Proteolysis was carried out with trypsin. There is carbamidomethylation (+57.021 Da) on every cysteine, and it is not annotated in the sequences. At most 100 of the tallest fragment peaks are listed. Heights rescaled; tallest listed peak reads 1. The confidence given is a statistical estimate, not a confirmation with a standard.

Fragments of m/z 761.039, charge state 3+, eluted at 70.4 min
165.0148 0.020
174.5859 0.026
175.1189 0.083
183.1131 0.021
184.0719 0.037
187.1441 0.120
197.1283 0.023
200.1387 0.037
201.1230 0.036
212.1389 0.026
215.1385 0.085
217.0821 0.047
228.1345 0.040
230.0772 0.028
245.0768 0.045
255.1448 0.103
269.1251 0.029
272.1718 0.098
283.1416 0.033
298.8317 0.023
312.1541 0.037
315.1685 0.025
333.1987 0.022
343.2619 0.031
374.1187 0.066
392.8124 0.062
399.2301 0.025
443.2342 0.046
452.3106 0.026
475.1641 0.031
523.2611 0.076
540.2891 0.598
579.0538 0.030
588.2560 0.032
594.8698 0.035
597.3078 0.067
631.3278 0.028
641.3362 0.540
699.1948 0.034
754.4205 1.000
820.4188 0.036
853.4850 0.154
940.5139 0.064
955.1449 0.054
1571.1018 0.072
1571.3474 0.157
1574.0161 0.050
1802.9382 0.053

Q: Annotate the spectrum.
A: 175.1189 y1 | 272.1718 y2 | 443.2342 y4 | 540.2891 y5 | 641.3362 y6 | 754.4205 y7 | 853.4850 y8 | 940.5139 y9 | 215.1385 b2 | 588.2560 b5 | 255.1448 y2-17 | 523.2611 y5-17 | 197.1283 b2-18 | 312.1541 b3-18 | 187.1441 a2 | 200.1387 int LN-28 | 217.0821 int TD | 228.1345 int LN | 245.0768 int DE | 269.1251 int PGN | 315.1685 int LNS | 374.1187 int DEE | 475.1641 int TDEE

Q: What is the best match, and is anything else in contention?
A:
1) LTDEEFYSELNSVITPGNPR [99%]

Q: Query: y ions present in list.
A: y1, y2, y4, y5, y6, y7, y8 and y9.

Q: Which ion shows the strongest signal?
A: m/z 754.4205: y7, the last 7 residues (ITPGNPR), charge 1+.

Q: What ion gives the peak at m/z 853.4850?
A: The ion at m/z 853.4850 is y8, corresponding to the last 8 residues (VITPGNPR), charge 1+.